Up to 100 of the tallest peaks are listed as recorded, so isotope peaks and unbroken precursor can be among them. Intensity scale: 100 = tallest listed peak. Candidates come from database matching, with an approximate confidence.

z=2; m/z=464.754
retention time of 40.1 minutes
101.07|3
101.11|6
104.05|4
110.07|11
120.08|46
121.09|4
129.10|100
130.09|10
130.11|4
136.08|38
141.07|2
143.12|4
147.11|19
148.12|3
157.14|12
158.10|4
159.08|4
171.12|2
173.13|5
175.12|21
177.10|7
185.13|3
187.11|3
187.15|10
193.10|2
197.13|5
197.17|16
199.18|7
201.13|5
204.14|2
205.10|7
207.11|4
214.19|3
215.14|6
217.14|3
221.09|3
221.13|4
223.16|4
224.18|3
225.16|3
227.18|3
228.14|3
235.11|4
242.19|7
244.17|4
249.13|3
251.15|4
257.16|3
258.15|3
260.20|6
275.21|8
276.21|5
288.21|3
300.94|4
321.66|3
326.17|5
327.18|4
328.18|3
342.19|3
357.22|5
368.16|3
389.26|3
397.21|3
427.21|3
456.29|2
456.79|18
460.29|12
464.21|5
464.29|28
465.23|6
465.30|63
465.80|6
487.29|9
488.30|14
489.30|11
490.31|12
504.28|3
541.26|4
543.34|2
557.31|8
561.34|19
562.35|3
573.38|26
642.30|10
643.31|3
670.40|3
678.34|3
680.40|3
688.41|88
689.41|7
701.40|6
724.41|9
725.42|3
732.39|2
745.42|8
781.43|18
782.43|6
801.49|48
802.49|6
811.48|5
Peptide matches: {"FGYATTLR": "more likely than not"}
Neutral mass: 927.493 Da
Ion assignments:
120.08 imm F
121.09 imm F 13C
136.08 imm Y
158.10 y1-17
175.12 y1
177.10 a2
205.10 b2
288.21 y2
368.16 b3
389.26 y3
490.31 y4
543.34 y5-18
561.34 y5
562.35 y5 13C
724.41 y6
725.42 y6 13C
781.43 y7
782.43 y7 13C

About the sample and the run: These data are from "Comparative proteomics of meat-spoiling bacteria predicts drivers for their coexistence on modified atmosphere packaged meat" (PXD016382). Sample conditions: material: bacterial cells; medium: meat simulation medium; time: exponential growth phase. Digestion was done with trypsin. Acquisition details: instrument Q Exactive HF-X, fragmentation HCD.